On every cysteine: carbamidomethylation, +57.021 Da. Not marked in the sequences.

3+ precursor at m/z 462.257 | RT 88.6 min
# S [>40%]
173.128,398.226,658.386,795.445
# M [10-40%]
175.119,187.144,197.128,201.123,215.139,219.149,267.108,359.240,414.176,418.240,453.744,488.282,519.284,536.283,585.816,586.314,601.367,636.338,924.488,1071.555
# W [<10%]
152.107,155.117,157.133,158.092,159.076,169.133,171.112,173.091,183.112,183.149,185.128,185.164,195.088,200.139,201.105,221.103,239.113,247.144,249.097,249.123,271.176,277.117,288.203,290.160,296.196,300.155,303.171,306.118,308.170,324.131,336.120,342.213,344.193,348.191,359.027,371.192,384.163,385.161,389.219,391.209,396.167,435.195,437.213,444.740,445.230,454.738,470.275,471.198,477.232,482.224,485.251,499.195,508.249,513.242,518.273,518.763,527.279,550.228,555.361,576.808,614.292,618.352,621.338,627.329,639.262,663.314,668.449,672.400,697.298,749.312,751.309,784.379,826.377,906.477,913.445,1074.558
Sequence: ITVFEHGIEAIR 99%
PTMs: none
Intensity explained: 85%
Cleavages seen: 11 of 11
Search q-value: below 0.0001
Organism: Ruegeria pomeroyi
Measured neutral mass: 1383.749 Da
Fragment assignments:
- y6, 658.386
- y7++, 398.226
- int TV-CO, 173.128
- y7, 795.445
- a2, 187.144
- y9++, 536.283
- y1, 175.119
- y8, 924.488
- y9, 1071.555
- int TV, 201.123
- y4, 488.282
- y10++ 13C, 586.314
- b2, 215.139
- int VF-CO, 219.149
- y3, 359.240
- y11++, 636.338
- y5, 601.367
- y8-H2O++, 453.744
- y10++, 585.816
- b2-H2O, 197.128
- int EH, 267.108
- int FEH, 414.176
- int FE, 277.117
- int VF, 247.144
- int FE-CO, 249.123
- int EH-H2O, 249.097
- int HG, 195.088
- y1-NH3, 158.092
- int TV-H2O, 183.112
- int TVF, 348.191
- y2, 288.203
- y2-NH3, 271.176
- y8-H2O, 906.477
- int GI, 171.112
- int VFEH, 513.242
- int FEH-H2O, 396.167
- int GIEA, 371.192
- int AI-CO, 157.133
- y9-H2O++, 527.279
- b3-H2O, 296.196
- y3-NH3, 342.213
- int EHGI, 437.213
- y10-H2O++, 576.808
- int EH-CO, 239.113
- int FEHG, 471.198
- y11-H2O++, 627.329
- int HGI, 308.170
- int AI, 185.128
- int GIE, 300.155
- y4-H2O, 470.275
- int TVFE, 477.232
- int EHG-H2O, 306.118
- y7-H2O++, 389.219
- int EHG, 324.131

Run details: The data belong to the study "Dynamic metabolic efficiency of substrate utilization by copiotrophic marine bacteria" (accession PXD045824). Species in the dataset: Alteromonas macleodii and Ruegeria pomeroyi DSS-3. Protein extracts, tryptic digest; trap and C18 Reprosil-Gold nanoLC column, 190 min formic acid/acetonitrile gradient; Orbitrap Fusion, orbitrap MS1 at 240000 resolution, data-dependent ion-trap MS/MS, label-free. Sample conditions: strain: DSS-3; material: cells; medium: acetate. enzyme=trypsin. Spectra were acquired on Orbitrap Fusion.